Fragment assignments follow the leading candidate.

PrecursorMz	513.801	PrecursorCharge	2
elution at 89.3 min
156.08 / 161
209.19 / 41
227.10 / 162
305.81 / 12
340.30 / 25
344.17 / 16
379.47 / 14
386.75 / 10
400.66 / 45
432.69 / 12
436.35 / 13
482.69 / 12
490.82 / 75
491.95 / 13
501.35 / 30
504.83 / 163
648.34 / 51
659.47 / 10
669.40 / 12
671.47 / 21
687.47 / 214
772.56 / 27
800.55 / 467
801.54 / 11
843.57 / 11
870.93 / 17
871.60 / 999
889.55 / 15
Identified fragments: y1 +H 156.08; y2 +A 227.10; y3 +I 340.30; b3 +[+229.1629]-GLT 501.35; b4 +W 687.47; b5 +I 800.55; b6 +A 871.60; y2-18 209.19; a5 772.56; parent-18^2 504.83; b5 M+1 801.54
Likeliest peptide: [+229.1629]-GLTWIAH, very high, 99%
Modifications: a TMT 6/10/11-plex tag on the N-terminus | Formula: C46[13C]4H76N11[15N]O11 | Monoisotopic mass: 1025.5861 Da | Share of listed intensity explained: 86%

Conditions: Sample: Homo sapiens. Sample details: run type: fraction series; strain: Jurkat; material: cells; health: T-cell acute lymphoblastic leukemia cell line; time: 4 hours; tmt channels: vehicle (DMSO) x3, ALV1 1 µM, ALV2 1 µM; fraction: 8. Proteolytic enzyme: trypsin. Note that the data were acquired on Orbitrap Fusion Lumos with CID fragmentation. Low-resolution MS/MS; allow 0.5 m/z on fragment masses.